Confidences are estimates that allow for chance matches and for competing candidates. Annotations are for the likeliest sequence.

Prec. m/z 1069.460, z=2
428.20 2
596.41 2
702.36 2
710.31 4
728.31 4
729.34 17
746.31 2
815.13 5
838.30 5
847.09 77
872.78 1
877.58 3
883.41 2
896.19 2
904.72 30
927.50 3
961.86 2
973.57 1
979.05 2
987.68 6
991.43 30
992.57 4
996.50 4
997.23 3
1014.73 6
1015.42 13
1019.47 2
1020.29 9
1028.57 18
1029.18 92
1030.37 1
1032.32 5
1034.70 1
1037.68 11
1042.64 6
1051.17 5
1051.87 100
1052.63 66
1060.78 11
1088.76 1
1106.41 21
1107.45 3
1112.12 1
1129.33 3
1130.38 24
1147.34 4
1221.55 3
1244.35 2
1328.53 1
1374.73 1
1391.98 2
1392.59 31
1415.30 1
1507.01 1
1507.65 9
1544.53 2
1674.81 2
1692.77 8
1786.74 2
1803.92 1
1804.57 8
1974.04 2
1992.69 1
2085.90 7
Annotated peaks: 728.31 -> b7-H2O, 729.34 -> b7-NH3, 746.31 -> b7, 847.09 -> y16 2+ or b16 2+, 877.58 -> y8, 904.72 -> y17 2+, 961.86 -> y18 2+, 991.43 -> y9, 992.57 -> y9 isotope, 1015.42 -> b10-NH3, 1032.32 -> b10, 1060.78 -> prec-H2O 2+, 1106.41 -> y10, 1107.45 -> y10 isotope, 1129.33 -> b11-H2O, 1130.38 -> b11-NH3, 1147.34 -> b11, 1221.55 -> y11, 1244.35 -> b12-NH3, 1392.59 -> y13, 1507.65 -> y14, 1804.57 -> b17-NH3
Possible identities:
#1 QSDDGKDGNDDNGNM[Oxidation]LEGLK	fairly high, 90%
PTMs: oxidation on M15; Monoisotopic mass: 2136.8866 Da; Explained intensity: 44%; Cleavages seen: 8 of 19; Measured neutral mass: 2136.905 Da; Order not fixed by the main ion series: Q1-S2, D4-K6, G8-N9, G13-K20

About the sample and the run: Source organism: Trichonephila clavipes. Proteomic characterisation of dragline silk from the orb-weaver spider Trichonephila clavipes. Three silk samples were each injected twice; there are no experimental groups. Dragline silk proteins analysed by LC-MS/MS on an LTQ Orbitrap. Sample details: material: dragline silk. The protease here was trypsin. The experiment used LTQ Orbitrap as its mass spectrometer. Expect fragment mass errors of up to 0.5 m/z.